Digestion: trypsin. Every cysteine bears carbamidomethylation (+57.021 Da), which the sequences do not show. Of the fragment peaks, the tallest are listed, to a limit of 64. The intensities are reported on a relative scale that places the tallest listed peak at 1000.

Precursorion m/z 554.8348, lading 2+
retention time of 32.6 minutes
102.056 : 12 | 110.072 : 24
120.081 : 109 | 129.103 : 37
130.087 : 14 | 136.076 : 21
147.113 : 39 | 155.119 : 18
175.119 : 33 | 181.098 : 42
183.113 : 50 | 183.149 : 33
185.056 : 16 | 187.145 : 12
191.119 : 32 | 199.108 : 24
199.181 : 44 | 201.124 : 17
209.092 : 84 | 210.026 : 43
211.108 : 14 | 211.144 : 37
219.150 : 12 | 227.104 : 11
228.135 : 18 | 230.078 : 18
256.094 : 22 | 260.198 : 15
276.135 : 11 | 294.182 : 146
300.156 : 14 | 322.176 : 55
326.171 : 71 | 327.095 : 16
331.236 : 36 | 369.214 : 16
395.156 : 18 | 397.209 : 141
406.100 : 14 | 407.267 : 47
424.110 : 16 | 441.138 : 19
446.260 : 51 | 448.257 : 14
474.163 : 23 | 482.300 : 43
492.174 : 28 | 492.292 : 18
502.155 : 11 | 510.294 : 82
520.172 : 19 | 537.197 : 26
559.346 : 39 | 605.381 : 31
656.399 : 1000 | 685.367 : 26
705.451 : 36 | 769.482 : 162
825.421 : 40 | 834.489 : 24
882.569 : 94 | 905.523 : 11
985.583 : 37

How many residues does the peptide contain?
A total of 10 residues.

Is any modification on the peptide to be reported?
No.

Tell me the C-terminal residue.
Residue: lysine (K).

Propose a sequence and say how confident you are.
EPILPLDALK (almost certain)

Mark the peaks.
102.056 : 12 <a1> | 110.072 : 24 <n/a>
120.081 : 109 <n/a> | 129.103 : 37 <y1-18>
130.087 : 14 <y1-17> | 136.076 : 21 <n/a>
147.113 : 39 <y1> | 155.119 : 18 <n/a>
175.119 : 33 <n/a> | 181.098 : 42 <n/a>
183.113 : 50 <n/a> | 183.149 : 33 <int PI-28>
185.056 : 16 <n/a> | 187.145 : 12 <n/a>
191.119 : 32 <n/a> | 199.108 : 24 <a2>
199.181 : 44 <n/a> | 201.124 : 17 <n/a>
209.092 : 84 <b2-18> | 210.026 : 43 <n/a>
211.108 : 14 <n/a> | 211.144 : 37 <int PI>
219.150 : 12 <n/a> | 227.104 : 11 <b2>
228.135 : 18 <n/a> | 230.078 : 18 <n/a>
256.094 : 22 <n/a> | 260.198 : 15 <y2>
276.135 : 11 <n/a> | 294.182 : 146 <n/a>
300.156 : 14 <int LDA> | 322.176 : 55 <b3-18>
326.171 : 71 <int PLD> | 327.095 : 16 <n/a>
331.236 : 36 <y3> | 369.214 : 16 <n/a>
395.156 : 18 <n/a> | 397.209 : 141 <int PLDA>
406.100 : 14 <n/a> | 407.267 : 47 <n/a>
424.110 : 16 <n/a> | 441.138 : 19 <n/a>
446.260 : 51 <y4> | 448.257 : 14 <n/a>
474.163 : 23 <n/a> | 482.300 : 43 <n/a>
492.174 : 28 <n/a> | 492.292 : 18 <n/a>
502.155 : 11 <n/a> | 510.294 : 82 <int PLDAL>
520.172 : 19 <n/a> | 537.197 : 26 <n/a>
559.346 : 39 <y5> | 605.381 : 31 <n/a>
656.399 : 1000 <y6> | 685.367 : 26 <n/a>
705.451 : 36 <n/a> | 769.482 : 162 <y7>
825.421 : 40 <n/a> | 834.489 : 24 <n/a>
882.569 : 94 <y8> | 905.523 : 11 <n/a>
985.583 : 37 <n/a>

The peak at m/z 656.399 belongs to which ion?
m/z 656.399 is identified as y6, representing the last 6 residues (PLDALK), charge 1+.

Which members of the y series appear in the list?
y1, y2, y3, y4, y5, y6, y7 and y8.

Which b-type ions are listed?
b2.